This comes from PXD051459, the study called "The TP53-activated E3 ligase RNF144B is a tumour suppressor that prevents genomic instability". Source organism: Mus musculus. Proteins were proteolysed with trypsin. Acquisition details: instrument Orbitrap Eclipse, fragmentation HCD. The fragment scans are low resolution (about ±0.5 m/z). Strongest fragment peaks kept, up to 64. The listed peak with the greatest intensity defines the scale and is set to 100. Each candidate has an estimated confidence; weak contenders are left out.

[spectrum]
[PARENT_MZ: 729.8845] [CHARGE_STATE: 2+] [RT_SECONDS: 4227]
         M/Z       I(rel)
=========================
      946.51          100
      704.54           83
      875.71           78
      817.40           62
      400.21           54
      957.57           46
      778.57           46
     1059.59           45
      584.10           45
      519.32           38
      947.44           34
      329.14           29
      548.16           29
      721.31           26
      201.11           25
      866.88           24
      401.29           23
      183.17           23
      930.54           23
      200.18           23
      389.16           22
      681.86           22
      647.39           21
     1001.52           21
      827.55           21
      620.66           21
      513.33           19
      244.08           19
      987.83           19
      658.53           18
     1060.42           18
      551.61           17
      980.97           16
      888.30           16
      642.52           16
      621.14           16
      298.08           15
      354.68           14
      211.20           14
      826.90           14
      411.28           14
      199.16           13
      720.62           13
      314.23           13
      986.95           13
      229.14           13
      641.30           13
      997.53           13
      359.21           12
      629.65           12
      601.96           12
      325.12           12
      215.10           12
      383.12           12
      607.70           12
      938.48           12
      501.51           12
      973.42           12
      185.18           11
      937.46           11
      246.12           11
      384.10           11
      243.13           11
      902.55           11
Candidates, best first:
1) AEQAIEIGVFPER	very strong
Modifications: none
Elemental formula: C65H103N17O21
Calculated monoisotopic mass: 1457.7514 Da
Explained intensity: 37%
Bonds covered: 8 of 12
Taxon: Mus musculus
Annotated peaks: 183.17: b2-H2O; 201.11: b2; 329.14: b3; 383.12: b4-NH3 or y3-H2O; 400.21: b4; 513.33: b5; 548.16: y4; 647.39: y5; 704.54: y6; 817.40: y7; 946.51: y8; 947.44: y8 M+1; 1059.59: y9; 1060.42: y9 M+1